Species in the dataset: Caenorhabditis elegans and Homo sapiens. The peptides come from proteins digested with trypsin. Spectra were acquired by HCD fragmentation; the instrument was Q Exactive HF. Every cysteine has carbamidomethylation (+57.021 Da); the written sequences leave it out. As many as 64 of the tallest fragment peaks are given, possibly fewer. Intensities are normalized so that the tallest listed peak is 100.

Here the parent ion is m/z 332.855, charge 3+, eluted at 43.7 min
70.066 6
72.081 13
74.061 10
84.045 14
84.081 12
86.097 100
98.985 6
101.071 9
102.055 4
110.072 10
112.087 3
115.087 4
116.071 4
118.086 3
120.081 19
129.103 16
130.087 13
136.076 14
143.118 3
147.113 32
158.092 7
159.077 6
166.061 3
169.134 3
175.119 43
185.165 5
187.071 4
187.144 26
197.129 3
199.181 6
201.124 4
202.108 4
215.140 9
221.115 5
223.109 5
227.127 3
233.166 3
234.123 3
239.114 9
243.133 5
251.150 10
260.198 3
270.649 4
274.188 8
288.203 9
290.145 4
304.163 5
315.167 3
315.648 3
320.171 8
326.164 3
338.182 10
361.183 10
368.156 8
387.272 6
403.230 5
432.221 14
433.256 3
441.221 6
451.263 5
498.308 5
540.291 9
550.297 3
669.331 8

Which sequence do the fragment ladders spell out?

The neutral mass is 995.543 Da for the 3+ precursor at m/z 332.855.

y series, read from the C-terminus, beginning at water plus a proton (19.018):
y1 175.119: +156.101 = R
y2 304.163: +129.044 = E
y3 441.221: +137.058 = H
y4 540.291: +99.070 = V
y5 669.331: +129.040 = E
Spacing between the final y ion and MH+: 327.22 = an unresolved gap

What the steps support is {327.22}EVHER; they leave the rest open.

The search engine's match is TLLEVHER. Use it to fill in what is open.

327.22 Da is TLL, whose residues add up to 327.216.
The peptide's calculated mass is 995.540 Da.

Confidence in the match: confident, 99%
Fragment ions: 72.081 (V immonium), 74.061 (a1), 84.045 (E-H2O immonium), 86.097 (L/I immonium), 102.055 (E immonium), 110.072 (H immonium), 112.087 (R-NH3 immonium), 158.092 (y1-NH3), 175.119 (y1), 187.144 (a2), 197.129 (b2-H2O), 215.140 (b2), 221.115 (y3²⁺), 243.133 (internal-LE), 270.649 (y4²⁺), 304.163 (y2), 326.164 (y5-H2O²⁺), 441.221 (y3), 540.291 (y4), 669.331 (y5)